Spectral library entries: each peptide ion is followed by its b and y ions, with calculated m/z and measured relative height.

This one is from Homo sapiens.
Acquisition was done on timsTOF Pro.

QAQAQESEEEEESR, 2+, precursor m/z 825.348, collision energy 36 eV
• 262.151 [96.68] (y2)
• 328.162 [100.00] (b3)
• 391.194 [49.44] (y3)
• 399.199 [40.65] (b4)
• 520.236 [26.37] (y4)
• 527.257 [51.66] (b5)
• 649.279 [70.31] (y5)
• 656.300 [63.72] (b6)
• 743.332 [30.76] (b7)
• 778.321 [46.14] (y6)
• 907.364 [80.22] (y7)
• 994.396 [86.82] (y8)
• 1001.417 [51.66] (b9)
• 1123.439 [61.52] (y9)
• 1130.460 [31.86] (b10)
• 1251.497 [41.75] (y10)
• 1322.534 [23.07] (y11)
• 1450.593 [41.75] (y12)

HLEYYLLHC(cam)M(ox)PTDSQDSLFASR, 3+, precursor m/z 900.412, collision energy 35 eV
• 251.150 [47.53] (b2)
• 262.151 [59.81] (y2)
• 333.188 [40.99] (y3)
• 380.193 [59.81] (b3)
• 480.257 [47.53] (y4)
• 543.256 [34.42] (b4)
• 563.262 [68.02] (y10²⁺)
• 615.292 [45.09] (b9²⁺)
• 662.312 [86.87] (y12²⁺)
• 680.373 [16.39] (y6)
• 688.810 [100.00] (b10²⁺)
• 706.320 [36.89] (b5)
• 795.400 [42.63] (y7)
• 815.845 [46.73] (y14²⁺)
• 819.404 [20.50] (b6)
• 845.374 [60.64] (b13²⁺)
• 884.375 [68.02] (y15²⁺)
• 888.890 [8.20] (b14²⁺)
• 932.488 [47.53] (b7)
• 940.917 [70.51] (y16²⁺)
• 1010.490 [36.06] (y9)
• 1069.547 [33.62] (b8)
• 1078.991 [40.99] (y18²⁺)
• 1160.522 [36.89] (y19²⁺)
• 1184.025 [30.32] (b19²⁺)
• 1225.044 [71.29] (y20²⁺)
• 1226.565 [34.42] (y11)
• 1281.586 [57.37] (y21²⁺)
• 1323.618 [9.01] (y12)

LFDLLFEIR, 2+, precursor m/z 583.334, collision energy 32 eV
• 376.187 [41.60] (b3)
• 564.314 [100.00] (y4)
• 677.398 [23.01] (y5)
• 790.482 [46.02] (y6)
• 905.509 [70.80] (y7)
• 1052.578 [50.44] (y8)

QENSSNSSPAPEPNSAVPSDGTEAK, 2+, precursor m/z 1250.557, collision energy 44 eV
• 505.262 [41.67] (y5)
• 546.215 [60.21] (b5)
• 747.290 [46.29] (b7)
• 804.373 [100.00] (y8)
• 834.322 [34.25] (b8)
• 903.442 [37.04] (y9)
• 974.479 [9.26] (y10)
• 1002.412 [11.11] (b10)
• 1272.607 [38.89] (y13)
• 1498.702 [29.64] (y15)
• 1569.739 [29.64] (y16)
• 1696.741 [42.60] (b17)